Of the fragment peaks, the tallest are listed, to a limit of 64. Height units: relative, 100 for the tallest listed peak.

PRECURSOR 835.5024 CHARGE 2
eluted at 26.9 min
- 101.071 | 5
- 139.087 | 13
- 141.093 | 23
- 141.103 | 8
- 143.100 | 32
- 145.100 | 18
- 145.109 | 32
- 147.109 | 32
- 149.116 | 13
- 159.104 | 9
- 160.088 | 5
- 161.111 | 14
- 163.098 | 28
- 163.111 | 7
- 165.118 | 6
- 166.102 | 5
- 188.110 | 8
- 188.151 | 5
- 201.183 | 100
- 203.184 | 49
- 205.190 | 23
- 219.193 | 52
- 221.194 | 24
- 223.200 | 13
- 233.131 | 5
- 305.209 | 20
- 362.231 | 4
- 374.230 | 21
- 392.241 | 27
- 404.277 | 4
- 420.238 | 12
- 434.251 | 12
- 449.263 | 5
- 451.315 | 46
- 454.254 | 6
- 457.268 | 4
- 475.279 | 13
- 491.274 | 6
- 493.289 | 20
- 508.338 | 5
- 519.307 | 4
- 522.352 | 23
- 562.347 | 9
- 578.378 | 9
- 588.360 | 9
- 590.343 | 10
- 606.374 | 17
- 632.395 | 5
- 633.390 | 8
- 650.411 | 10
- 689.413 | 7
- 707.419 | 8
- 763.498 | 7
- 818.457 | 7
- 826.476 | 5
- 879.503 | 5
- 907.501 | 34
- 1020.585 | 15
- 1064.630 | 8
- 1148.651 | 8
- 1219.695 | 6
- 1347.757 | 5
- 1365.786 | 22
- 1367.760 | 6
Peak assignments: 101.071 is imm. Q; 305.209 is intact tag; 392.241 is b1; 451.315 is y1; 475.279 is b2-H2O; 493.289 is b2; 522.352 is y2; 578.378 is a3; 588.360 is b3-H2O; 606.374 is b3; 633.390 is y3-NH3; 650.411 is y3; 689.413 is b4-H2O; 707.419 is b4; 763.498 is y4; 818.457 is b5-H2O; 879.503 is a6; 907.501 is b6; 1020.585 is b7; 1064.630 is y7; 1148.651 is b8; 1219.695 is b9
Top candidate: (+304.21)-STITEALQAK(+304.21) (very high)
Modifications: an iTRAQ 8-plex tag on the N-terminus and an iTRAQ 8-plex tag on K10 | Molecular formula: C59[13C]14H128N18[15N]2O23 | Theoretical neutral mass: 1668.9872 Da | Precursor mass error: +1.8 ppm | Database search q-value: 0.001 | Source protein: Adenylyl-sulfate kinase (cysC, B0JL16) | Residues: 19-28 | Organism: Microcystis aeruginosa | Order taken from the database: E5-A6

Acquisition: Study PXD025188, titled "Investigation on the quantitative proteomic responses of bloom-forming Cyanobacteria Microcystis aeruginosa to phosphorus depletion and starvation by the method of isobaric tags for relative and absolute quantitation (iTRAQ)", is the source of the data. Derived from Microcystis aeruginosa. Experimental condition: strain: FACHB-905; material: cells; medium: BG-11 with varied phosphorus; time: 7 days; mixed conditions: phosphorus 5.4 mg/L (2 replicates), 0.054 mg/L (3 replicates), 0 mg/L (3 replicates); fraction: SCX fraction 7. The protease used was trypsin. The fragmentation method was HCD, and the measurements were made on Q Exactive HF.